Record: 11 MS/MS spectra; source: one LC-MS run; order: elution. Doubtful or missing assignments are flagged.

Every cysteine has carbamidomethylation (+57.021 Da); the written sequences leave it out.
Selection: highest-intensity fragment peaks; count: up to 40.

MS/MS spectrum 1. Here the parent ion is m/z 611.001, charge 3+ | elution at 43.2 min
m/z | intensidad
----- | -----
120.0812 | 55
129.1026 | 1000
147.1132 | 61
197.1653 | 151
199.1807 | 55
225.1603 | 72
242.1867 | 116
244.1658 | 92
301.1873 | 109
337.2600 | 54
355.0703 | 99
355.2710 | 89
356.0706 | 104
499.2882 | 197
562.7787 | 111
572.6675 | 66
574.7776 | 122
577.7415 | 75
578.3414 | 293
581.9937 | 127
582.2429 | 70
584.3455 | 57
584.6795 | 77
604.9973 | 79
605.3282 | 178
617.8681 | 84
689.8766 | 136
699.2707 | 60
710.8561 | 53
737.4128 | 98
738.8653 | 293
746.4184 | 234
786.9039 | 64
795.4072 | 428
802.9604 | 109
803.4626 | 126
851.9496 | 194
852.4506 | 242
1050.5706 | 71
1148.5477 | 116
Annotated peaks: y1 +K = 147.1132; y2 +P = 244.1658; y3 +G = 301.1873; y5 +PT = 499.2882; y10 = 1148.5477; y10 2+ = 574.7776; y14 2+ = 738.8653; y15 2+ +I = 795.4072; y16 2+ +L = 851.9496; b2 +KL = 242.1867; b3 +I = 355.2710; y1-H2O = 129.1026; y10-H3PO4 = 1050.5706; y14-H3PO4 2+ = 689.8766; y15-H3PO4 2+ = 746.4184; y16-H3PO4 2+ = 802.9604; b2-NH3 = 225.1603; b3-H2O = 337.2600; b12-H3PO4 2+ = 617.8681; precursor-H3PO4 3+ = 578.3414; precursor-H2O 3+ = 604.9973; precursor-NH3 3+ = 605.3282; y16-H3PO4 2+ isotope = 803.4626; y16 2+ isotope = 852.4506
Best hit: KLIGTAVPQRTS(+79.97)PTGPK [probable, 90%] or KLIGTAVPQRT(+79.97)SPTGPK [outside chance, 10%]
The fragments leave the site open.
Modifications: phosphorylation on S12
Calculated mass: 1829.9764 Da
Bond coverage: 8 of 16
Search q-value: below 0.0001
Protein: Microtubule-associated protein RP/EB family member 3 (MAPRE3, Q9UPY8)
Position in protein: 151-167

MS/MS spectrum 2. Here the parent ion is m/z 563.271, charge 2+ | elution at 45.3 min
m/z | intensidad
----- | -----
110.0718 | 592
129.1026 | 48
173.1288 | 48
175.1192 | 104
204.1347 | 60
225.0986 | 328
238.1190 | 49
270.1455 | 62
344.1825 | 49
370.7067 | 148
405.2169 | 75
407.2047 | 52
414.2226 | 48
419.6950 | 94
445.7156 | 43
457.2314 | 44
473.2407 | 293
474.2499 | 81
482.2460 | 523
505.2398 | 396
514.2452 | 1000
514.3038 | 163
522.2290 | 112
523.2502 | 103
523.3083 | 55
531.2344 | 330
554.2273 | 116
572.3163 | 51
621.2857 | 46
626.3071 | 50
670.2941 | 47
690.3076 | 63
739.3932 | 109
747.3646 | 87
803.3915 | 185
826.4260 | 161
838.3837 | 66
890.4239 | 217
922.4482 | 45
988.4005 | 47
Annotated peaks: y1 +R = 175.1192; y5 = 670.2941; y7 +PA = 838.3837; y7 2+ = 419.6950; y5-H3PO4 = 572.3163; y7-H3PO4 2+ = 370.7067; y8-H3PO4 2+ = 414.2226; b3-H2O = 270.1455; a2 = 173.1288
Best hit: LSSPATLNS(+79.97)R [favoured, 75%] or LSSPAT(+79.97)LNSR [outside chance, 10%]
The fragments leave the site open.
Protein: Trypsin (P00761)
Position in protein: 98-107

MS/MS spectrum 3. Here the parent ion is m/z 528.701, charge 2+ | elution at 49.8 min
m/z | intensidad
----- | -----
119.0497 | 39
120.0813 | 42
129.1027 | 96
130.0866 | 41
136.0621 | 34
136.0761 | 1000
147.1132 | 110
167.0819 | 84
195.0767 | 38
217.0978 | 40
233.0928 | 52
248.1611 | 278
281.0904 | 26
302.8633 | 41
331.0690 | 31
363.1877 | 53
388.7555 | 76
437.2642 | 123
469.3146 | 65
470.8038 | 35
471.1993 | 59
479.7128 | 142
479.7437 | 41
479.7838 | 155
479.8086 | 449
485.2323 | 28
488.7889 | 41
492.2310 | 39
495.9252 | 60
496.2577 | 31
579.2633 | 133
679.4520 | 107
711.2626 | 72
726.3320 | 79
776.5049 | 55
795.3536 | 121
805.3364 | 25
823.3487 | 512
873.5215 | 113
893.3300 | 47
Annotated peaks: y1 +K = 147.1132; y2 +T = 248.1611; y3 +D = 363.1877; y4 +E = 492.2310; y5 +S = 579.2633; y6 +F = 726.3320; y7 +S(+79.97) = 893.3300; b2 +YS(+79.97) = 331.0690; y1-H2O = 129.1027; y1-NH3 = 130.0866; y7-H3PO4 = 795.3536; b2-H3PO4 = 233.0928; b6-H3PO4 = 711.2626; precursor-H3PO4 2+ = 479.7128; imm. F = 120.0813; imm. Y = 136.0761
Best hit: YS(+79.97)FSEDTK [secure, 99%]
Modifications: phosphorylation on S2
Calculated mass: 1055.3849 Da
Bond coverage: 7 of 7
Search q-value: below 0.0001
Protein: Sorbin and SH3 domain-containing protein 1 (SORBS1, Q9BX66)
Position in protein: 464-471

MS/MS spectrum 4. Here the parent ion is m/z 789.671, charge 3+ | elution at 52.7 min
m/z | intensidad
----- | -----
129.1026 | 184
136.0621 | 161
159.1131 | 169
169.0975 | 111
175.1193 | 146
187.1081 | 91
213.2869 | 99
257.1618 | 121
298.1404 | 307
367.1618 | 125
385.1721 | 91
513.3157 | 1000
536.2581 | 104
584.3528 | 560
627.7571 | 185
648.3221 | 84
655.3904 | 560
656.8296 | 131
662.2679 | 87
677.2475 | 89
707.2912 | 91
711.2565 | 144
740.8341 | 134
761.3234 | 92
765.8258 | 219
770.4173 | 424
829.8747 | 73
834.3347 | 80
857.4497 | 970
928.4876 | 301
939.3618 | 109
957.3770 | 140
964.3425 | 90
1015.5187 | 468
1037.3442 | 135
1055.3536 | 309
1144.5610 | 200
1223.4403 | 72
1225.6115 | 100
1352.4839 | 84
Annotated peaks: y1 +R = 175.1193; y4 +PLQ = 513.3157; y4 2+ = 257.1618; y5 +A = 584.3528; y6 +A = 655.3904; y7 +D = 770.4173; y8 +S = 857.4497; y9 +A = 928.4876; y10 +S = 1015.5187; y11 +E = 1144.5610; y13 2+ +PA = 656.8296; b2 +SV = 187.1081; b9 = 1055.3536; b11 +PA = 1223.4403; b12 +E = 1352.4839; y13-NH3 2+ = 648.3221; b2-H2O = 169.0975; b4-H3PO4 = 385.1721; b9-H3PO4 = 957.3770; b9-H2O = 1037.3442; b12-H3PO4 2+ = 627.7571; b13-H2O 2+ = 711.2565; a2 = 159.1131; int. PAE = 298.1404
Best hit: SVS(+79.97)ESHTSCPAESASDAAPLQR [uncertain, 45%] or SVSES(+79.97)HTSCPAESASDAAPLQR [outside chance, 30%] or SVSESHT(+79.97)SCPAESASDAAPLQR [outside chance, 15%] or S(+79.97)VSESHTSCPAESASDAAPLQR [outside chance, 5%]
The fragments leave the site open.
Protein: TBC1 domain family member 22A (TBC1D22A, Q8WUA7)
Position in protein: 143-164

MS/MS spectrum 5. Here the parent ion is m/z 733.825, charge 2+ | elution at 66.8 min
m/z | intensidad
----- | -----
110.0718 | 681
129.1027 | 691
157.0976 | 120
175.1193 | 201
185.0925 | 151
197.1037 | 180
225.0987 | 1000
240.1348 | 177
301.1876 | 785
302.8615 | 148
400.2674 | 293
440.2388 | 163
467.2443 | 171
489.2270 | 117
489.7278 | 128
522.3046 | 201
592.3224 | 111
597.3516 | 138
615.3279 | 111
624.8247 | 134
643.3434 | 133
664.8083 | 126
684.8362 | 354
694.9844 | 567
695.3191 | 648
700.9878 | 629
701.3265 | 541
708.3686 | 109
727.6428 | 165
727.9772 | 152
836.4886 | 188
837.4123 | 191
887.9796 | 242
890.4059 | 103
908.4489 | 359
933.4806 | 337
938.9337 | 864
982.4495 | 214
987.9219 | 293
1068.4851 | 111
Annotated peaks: y3 +PGK = 301.1876; y7 = 643.3434; y1-H2O = 129.1027; b11-H3PO4 = 1068.4851; precursor-H3PO4 2+ = 684.8362
Best hit: T(+79.97)PSSEELGGDIPGK [uncertain, 55%]

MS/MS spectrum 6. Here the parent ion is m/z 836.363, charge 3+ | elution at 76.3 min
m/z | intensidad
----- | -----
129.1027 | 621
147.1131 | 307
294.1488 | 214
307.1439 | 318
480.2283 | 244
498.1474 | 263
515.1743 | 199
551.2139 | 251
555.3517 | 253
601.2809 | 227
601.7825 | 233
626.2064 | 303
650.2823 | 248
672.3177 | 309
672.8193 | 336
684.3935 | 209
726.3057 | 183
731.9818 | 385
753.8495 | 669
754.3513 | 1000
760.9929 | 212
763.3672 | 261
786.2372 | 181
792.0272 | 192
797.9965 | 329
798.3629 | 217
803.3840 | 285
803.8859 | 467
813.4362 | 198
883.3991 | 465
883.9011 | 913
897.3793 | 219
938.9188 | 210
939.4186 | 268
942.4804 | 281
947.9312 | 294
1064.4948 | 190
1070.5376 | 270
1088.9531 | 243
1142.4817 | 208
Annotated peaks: y1 +K = 147.1131; y2 +M(+15.99) = 294.1488; y3 +W = 480.2283; y7 = 897.3793; y10 +GST = 1142.4817; b5 = 555.3517; b6 +E = 684.3935; b7 +E = 813.4362; b8 +E = 942.4804; b9 +Q = 1070.5376; y1-H2O = 129.1027
Best hit: KIAELEEEQS(+79.97)QGSTTNSDWM(+15.99)K [favoured, 80%] or KIAELEEEQSQGS(+79.97)TTNSDWM(+15.99)K [outside chance, 10%]
The fragments leave the site open.
Protein: Microtubule-associated protein 1B (MAP1B, P46821)
Position in protein: 327-347

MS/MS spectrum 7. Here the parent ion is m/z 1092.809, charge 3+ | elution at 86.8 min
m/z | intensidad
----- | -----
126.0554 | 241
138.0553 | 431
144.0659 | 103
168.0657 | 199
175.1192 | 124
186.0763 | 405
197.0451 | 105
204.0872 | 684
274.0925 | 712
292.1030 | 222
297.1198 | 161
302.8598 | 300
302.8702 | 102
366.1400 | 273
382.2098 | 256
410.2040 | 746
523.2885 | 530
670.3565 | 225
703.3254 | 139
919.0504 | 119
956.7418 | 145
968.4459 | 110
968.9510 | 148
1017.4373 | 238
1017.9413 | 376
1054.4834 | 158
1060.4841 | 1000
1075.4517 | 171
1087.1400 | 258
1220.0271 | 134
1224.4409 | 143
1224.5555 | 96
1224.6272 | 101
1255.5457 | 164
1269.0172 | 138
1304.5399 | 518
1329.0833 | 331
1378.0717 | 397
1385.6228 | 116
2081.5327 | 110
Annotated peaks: y1 +R = 175.1192; y18 2+ = 1017.4373; b3 +(-17.03)-QNA = 297.1198; b4 +L = 410.2040; b5 +L = 523.2885; b6 +F = 670.3565; y18-H3PO4 2+ = 968.4459; a4 = 382.2098; precursor-NH3 3+ = 1087.1400; y18-H3PO4 2+ isotope = 968.9510; y18 2+ isotope = 1017.9413
Best hit: (-17.03)-QNALLFAEEEDGEAGAEDKRSQEET(+79.97)PGHR [outside chance, 35%] or (-17.03)-QNALLFAEEEDGEAGAEDKRS(+79.97)QEETPGHR [outside chance, 20%]
The fragments leave the site open.

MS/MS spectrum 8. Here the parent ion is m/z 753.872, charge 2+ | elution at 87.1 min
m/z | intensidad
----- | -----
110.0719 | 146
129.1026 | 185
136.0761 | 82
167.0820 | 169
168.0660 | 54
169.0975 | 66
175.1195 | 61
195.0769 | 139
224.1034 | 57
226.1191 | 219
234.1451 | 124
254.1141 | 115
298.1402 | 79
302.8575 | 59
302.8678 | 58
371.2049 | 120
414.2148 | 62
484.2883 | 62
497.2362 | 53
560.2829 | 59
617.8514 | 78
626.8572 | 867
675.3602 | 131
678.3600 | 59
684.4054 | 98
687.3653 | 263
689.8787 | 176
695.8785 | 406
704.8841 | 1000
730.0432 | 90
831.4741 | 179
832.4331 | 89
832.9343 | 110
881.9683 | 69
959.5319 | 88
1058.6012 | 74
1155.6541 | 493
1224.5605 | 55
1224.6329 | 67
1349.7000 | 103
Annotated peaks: y2 +SK = 234.1451; y3 +H = 371.2049; y4 +L = 484.2883; y6 +SL = 684.4054; y7 +F = 831.4741; y8 +Q = 959.5319; y9 +V = 1058.6012; y10 +P = 1155.6541; y11 2+ +P = 626.8572; y1-H2O = 129.1026; y11-H2O 2+ = 617.8514; b3-H3PO4 = 254.1141; precursor-H3PO4 2+ = 704.8841; imm. H = 110.0719
Best hit: SS(+79.97)PPVQFSLLHSK [favoured, 70%] or S(+79.97)SPPVQFSLLHSK [outside chance, 25%]
The fragments leave the site open.
Protein: AP-2 complex subunit alpha-1 (AP2A1, O95782)
Position in protein: 517-529

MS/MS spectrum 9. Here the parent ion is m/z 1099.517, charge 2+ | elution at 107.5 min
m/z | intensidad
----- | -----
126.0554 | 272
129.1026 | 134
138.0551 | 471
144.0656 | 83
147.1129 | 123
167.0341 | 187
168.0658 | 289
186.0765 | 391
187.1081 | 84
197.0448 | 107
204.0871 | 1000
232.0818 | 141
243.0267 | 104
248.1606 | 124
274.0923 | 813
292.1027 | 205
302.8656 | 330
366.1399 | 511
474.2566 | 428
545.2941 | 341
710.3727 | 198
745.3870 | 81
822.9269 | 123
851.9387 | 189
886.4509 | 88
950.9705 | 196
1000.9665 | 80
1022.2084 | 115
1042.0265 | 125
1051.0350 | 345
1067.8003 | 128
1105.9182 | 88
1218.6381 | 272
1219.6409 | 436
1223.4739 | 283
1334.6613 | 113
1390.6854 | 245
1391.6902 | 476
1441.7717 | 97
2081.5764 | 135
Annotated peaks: y1 +K = 147.1129; y2 +T = 248.1606; y4 +PE = 474.2566; y5 +A = 545.2941; y11 = 1218.6381; y13 +GD = 1390.6854; y1-H2O = 129.1026; b7-H3PO4 = 710.3727
Best hit: SLES(+79.97)PTLGDPSYVQVAPETK [uncertain, 45%] or S(+79.97)LESPTLGDPSYVQVAPETK [uncertain, 40%]
The fragments leave the site open.
Protein: FERM and PDZ domain-containing protein 3 (FRMPD3, Q5JV73)
Position in protein: 1442-1461

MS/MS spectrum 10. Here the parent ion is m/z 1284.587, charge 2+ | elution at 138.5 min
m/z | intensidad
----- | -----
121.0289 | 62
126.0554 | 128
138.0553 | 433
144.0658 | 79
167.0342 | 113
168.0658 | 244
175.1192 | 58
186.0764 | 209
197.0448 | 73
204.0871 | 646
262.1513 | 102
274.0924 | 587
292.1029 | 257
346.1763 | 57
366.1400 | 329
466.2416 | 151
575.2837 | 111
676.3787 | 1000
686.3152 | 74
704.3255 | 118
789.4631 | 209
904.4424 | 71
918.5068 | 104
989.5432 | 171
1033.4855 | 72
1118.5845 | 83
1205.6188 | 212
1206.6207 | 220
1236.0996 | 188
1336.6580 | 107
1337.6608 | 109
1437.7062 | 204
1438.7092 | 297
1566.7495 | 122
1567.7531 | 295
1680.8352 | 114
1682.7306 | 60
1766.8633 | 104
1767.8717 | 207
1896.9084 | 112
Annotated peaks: y1 +R = 175.1192; y2 +S = 262.1513; y4 +GF = 466.2416; y6 +PL = 676.3787; y7 +L = 789.4631; y8 +E = 918.5068; y9 +A = 989.5432; y10 +E = 1118.5845; y11 +S = 1205.6188; y12 +M = 1336.6580; y13 +T = 1437.7062; y14 +E = 1566.7495; y16 +SL = 1766.8633; b3-H2O = 346.1763; b6-H3PO4 = 575.2837; b7-H3PO4 = 704.3255; b9-H3PO4 = 904.4424; b10-H3PO4 = 1033.4855; y11 isotope = 1206.6207; y12 isotope = 1337.6608; y13 isotope = 1438.7092; y16 isotope = 1767.8717
Best hit: LSYAS(+79.97)AESLETMSEAELPLGFSR [favoured, 65%] or LS(+79.97)YASAESLETMSEAELPLGFSR [outside chance, 30%]
The fragments leave the site open.
Protein: SRC kinase signaling inhibitor 1 (SRCIN1, Q9C0H9)
Position in protein: 136-158

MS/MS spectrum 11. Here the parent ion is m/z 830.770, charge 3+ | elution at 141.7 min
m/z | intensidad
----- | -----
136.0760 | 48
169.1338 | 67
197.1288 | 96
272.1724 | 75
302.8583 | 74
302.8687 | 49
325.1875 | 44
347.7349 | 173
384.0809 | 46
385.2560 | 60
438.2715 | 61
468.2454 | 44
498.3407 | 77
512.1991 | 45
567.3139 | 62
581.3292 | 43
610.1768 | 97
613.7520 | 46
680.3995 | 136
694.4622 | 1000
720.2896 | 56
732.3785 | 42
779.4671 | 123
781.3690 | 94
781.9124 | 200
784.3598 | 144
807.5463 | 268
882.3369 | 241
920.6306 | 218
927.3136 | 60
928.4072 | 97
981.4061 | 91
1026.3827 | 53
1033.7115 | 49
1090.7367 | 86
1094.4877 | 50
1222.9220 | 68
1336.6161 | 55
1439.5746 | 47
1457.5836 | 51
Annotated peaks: y2 +PR = 272.1724; y3 +L = 385.2560; y4 +L = 498.3407; y6 +PV = 694.4622; y6 2+ = 347.7349; y7 +L = 807.5463; y8 +L = 920.6306; y9 +L = 1033.7115; y10 +G = 1090.7367; b3 +SES(+79.97) = 384.0809; b5 +PE = 610.1768; b8 +PGY = 927.3136; b9 +V = 1026.3827; b14 = 1457.5836; b5-H3PO4 = 512.1991; b9-H3PO4 = 928.4072; b14-H2O = 1439.5746; int. PV-CO = 169.1338; int. PV = 197.1288; imm. Y = 136.0760
Best hit: SES(+79.97)PEPGYVVTSSGLLLPVLLPR [favoured, 70%] or S(+79.97)ESPEPGYVVTSSGLLLPVLLPR [outside chance, 30%]
The fragments leave the site open.
Protein: Alsin (ALS2, Q96Q42)
Position in protein: 1462-1484

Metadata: Organism: Homo sapiens. Postmortem brain regions affected in the limbic stage of Alzheimer's disease (Braak III-IV) were compared with control brains by global proteomics, acetylation stoichiometry and phosphoproteomics. The regions are total hippocampus, CA1, entorhinal cortex and perirhinal cortex. Only 7 runs are deposited here, all from Alzheimer's disease tissue, mostly phosphoproteome runs. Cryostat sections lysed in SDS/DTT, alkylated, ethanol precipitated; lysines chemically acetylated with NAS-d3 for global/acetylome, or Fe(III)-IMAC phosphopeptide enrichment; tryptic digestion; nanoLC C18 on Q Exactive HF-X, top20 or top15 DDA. The sample: material: brain tissue, entorhinal cortex; clinical group: Alzheimer's disease (Braak stage III-IV); extract: Fe(III)-IMAC phosphopeptide enrichment. Digest: trypsin. Ions fragmented via HCD.